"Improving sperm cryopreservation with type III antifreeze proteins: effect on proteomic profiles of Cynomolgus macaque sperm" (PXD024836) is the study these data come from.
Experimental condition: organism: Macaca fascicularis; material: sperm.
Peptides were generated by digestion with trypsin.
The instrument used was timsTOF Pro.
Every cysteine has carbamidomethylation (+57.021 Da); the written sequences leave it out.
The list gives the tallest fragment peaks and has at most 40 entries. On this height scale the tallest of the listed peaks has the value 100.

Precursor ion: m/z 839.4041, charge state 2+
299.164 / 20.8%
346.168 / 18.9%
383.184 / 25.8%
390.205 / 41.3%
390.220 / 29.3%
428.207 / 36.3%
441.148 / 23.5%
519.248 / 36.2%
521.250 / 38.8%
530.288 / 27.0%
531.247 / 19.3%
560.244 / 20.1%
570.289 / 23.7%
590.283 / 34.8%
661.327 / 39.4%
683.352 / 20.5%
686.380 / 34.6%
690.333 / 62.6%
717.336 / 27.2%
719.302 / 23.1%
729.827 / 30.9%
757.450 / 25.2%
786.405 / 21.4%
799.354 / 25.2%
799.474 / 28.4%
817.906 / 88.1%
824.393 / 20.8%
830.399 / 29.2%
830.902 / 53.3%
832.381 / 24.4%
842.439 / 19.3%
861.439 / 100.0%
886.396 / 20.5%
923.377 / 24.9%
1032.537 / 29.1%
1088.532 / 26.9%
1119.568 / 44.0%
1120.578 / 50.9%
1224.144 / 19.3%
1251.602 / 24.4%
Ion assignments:
- y_8, 861.439
- precursor-17^2+, 830.902
- y_10 isotope, 1120.578
- y_10, 1119.568
- y_6, 661.327
- b_5, 428.207
- y_4, 519.248
- y_5, 590.283
- y_3, 390.220
- precursor-18^2+, 830.399
- y_9, 1032.537
- y_13-17^2+, 717.336
- b_11, 1088.532
- b_8-18, 799.354
- b_9-18, 886.396
- internal SK[+43.0058]S, 346.168
Sequence: AGVEAMSK[+43.0058]SLAAEWGK (prob. 90%)
Modified residues: carbamylation on K8; Elemental formula: C72H116N20O24S; Calculated monoisotopic mass: 1676.8192 Da; Precursor error: -15.2 ppm